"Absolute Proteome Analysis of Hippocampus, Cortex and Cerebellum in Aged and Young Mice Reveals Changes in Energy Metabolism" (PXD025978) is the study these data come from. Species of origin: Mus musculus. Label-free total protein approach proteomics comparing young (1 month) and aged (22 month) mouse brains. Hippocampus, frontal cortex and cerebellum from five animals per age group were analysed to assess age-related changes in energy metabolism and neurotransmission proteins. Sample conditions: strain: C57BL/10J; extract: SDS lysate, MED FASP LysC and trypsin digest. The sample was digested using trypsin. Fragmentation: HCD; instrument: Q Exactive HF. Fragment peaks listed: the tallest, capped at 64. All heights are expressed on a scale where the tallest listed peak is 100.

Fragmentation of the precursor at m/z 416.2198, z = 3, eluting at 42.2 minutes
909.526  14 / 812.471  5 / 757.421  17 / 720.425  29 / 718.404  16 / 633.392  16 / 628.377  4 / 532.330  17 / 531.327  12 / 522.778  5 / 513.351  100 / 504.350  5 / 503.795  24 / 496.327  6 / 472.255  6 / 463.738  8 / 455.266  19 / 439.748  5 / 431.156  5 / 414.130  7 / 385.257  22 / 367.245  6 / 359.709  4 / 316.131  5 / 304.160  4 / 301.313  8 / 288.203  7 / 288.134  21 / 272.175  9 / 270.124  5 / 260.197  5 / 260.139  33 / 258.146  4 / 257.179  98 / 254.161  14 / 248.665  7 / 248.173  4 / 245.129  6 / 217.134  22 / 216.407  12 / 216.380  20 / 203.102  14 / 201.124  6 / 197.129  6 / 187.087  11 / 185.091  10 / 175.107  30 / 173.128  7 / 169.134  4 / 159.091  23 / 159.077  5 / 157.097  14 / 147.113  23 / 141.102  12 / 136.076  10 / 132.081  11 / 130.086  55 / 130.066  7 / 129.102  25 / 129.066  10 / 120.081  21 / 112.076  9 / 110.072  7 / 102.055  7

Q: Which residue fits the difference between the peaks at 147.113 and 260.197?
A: Observed difference: 113.084. Matching residue: leucine or isoleucine (L/I). Residue mass: 113.084.

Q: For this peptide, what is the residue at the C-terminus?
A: The residue is lysine (K).

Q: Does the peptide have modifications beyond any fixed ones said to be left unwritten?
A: The answer is no.

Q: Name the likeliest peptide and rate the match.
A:
1. TTTWEDPRLK | very strong, 99%

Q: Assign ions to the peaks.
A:
147.113 y1
260.197 y2
513.351 y4
257.179 y4^2
628.377 y5
757.421 y6
472.255 y7^2
522.778 y8^2
203.102 b2
129.102 y1-H2O
130.086 y1-NH3
496.327 y4-NH3
248.665 y4-NH3^2
463.738 y7-NH3^2
185.091 b2-H2O
175.107 a2
254.161 internal-PR
260.139 internal-TW-CO
270.124 internal-TW-H2O
288.134 internal-TW
316.131 internal-WE
367.245 internal-PRL
431.156 internal-WED
102.055 imm E
159.091 imm W

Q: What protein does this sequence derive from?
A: E3 ubiquitin-protein ligase NEDD4-like (Nedd4l, Q8CFI0), residues 551 to 560.

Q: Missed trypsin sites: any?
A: 1 altogether: after R8.